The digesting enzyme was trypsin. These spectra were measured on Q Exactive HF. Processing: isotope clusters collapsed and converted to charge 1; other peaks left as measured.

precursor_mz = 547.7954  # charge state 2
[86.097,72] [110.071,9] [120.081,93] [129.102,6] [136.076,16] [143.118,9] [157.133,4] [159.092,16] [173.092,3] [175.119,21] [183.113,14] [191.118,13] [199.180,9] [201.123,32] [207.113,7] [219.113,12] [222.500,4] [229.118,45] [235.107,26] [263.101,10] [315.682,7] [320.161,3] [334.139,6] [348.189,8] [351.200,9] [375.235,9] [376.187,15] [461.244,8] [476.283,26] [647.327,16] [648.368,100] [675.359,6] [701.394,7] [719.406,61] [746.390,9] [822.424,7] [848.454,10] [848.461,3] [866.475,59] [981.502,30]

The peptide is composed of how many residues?
It has 10 residues.

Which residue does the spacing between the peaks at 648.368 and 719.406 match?
The step is 71.038; alanine (A) has residue mass 71.037 and matches it.

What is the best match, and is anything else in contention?
LDFATATSIR
Estimated confidence: 99%
Other contenders: n/a

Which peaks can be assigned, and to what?
y(1) (175.12), y(3) (375.24), y(4) (476.28), y(6) (648.37), y(7) (719.41), y(8) (866.48), y(9) (981.50), b(2) (229.12), b(3) (376.19), y(6)-H2O 2+ (315.68), y(7)-H2O (701.39), y(7)-H2O 2+ (351.20), y(8)-H2O (848.46), a(2) (201.12), a(3) (348.19), internal-AT (173.09), internal-FA-CO (191.12), internal-FA (219.11), internal-DF-CO (235.11), internal-DF (263.10), internal-FAT (320.16), internal-DFA (334.14), imm L/I (86.10), imm F (120.08)

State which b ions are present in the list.
b2 and b3.

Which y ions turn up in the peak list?
y1, y3, y4, y6, y7, y8 and y9.

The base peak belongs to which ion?
Ion y(6) is the peak at m/z 648.368: the last 6 residues (TATSIR), charge 1+.